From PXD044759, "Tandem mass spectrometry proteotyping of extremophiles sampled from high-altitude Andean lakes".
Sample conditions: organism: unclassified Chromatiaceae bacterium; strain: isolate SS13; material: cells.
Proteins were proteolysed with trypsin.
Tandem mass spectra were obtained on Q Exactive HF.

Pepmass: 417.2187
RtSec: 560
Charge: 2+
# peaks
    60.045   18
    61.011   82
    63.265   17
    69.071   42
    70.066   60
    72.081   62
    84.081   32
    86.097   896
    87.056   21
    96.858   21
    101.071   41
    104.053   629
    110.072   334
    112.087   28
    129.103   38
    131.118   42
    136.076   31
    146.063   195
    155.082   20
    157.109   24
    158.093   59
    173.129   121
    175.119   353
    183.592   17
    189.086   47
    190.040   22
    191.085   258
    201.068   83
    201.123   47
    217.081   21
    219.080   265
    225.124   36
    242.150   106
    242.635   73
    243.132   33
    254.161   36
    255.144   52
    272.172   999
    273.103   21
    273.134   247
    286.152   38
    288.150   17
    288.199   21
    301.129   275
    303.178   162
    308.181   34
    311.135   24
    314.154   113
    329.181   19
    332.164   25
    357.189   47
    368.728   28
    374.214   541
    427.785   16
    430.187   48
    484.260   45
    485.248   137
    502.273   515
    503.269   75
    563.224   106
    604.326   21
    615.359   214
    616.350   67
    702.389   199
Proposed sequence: MSIQAGAR
Chance of being right: 0.99
PTMs: none
Chemical formula: C33H60N12O11S
Theoretical neutral mass: 832.4225 Da
Mass error: +0.4 ppm
Bond coverage: 6 of 7
Order not fixed by the main ion series: G6-A7
Explained peaks:
175.119 y1
303.178 y3
374.214 y4
502.273 y5
615.359 y6
308.181 y6²⁺
702.389 y7
219.080 b2
332.164 b3
157.109 y1-H2O
158.093 y1-NH3
286.152 y3-NH3
357.189 y4-NH3
485.248 y5-NH3
201.068 b2-H2O
314.154 b3-H2O
191.085 a2
173.129 int. SI-CO
201.123 int. SI
242.150 int. IQ
329.181 int. SIQ
60.045 immonium S
86.097 immonium L/I
101.071 immonium Q
104.053 immonium M
112.087 immonium R-NH3